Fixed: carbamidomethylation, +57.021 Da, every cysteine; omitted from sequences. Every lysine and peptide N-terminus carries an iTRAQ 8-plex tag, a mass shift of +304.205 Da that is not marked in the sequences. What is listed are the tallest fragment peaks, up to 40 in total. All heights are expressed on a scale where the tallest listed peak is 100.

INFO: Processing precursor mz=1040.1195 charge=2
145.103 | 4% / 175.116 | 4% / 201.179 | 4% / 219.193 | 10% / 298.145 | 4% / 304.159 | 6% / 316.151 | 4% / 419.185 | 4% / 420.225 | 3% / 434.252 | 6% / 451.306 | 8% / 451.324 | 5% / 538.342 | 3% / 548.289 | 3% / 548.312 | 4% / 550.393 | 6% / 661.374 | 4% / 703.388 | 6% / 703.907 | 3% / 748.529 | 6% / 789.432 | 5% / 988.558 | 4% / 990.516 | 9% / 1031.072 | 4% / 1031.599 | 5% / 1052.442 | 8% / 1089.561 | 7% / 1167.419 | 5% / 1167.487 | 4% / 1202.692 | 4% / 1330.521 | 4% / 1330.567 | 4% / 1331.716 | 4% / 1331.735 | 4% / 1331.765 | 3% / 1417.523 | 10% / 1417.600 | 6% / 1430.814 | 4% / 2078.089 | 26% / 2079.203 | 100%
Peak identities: 451.324 -> y1 +K, 550.393 -> y2 +V, 748.529 -> y4 +VV, 434.252 -> b1 +E, 548.289 -> b2 +N, 661.374 -> b3 +L, 789.432 -> b4 +Q, 990.516 -> b6 +SN, 1331.716 -> b9 +VLE, 1031.599 -> parent-NH3^2
Candidates, best first: {"ENLQSNVLEVVVK": "99%"}
Mods: only the fixed ones
Molecular formula: C78[13C]14H159N23[15N]2O28
Intensity explained: 17%
Backbone bonds with an ion: 8 of 12
Residues the ladder does not order: S5-N6, V7-E9

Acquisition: Organism of origin: Arachis hypogaea. Recorded for this sample: run type: fraction series; material: shell; extract: high-pH reversed-phase peptide fraction; itraq channels: mixed treatment conditions. Digestion of the proteins employed trypsin. Which instrument? TripleTOF 5600.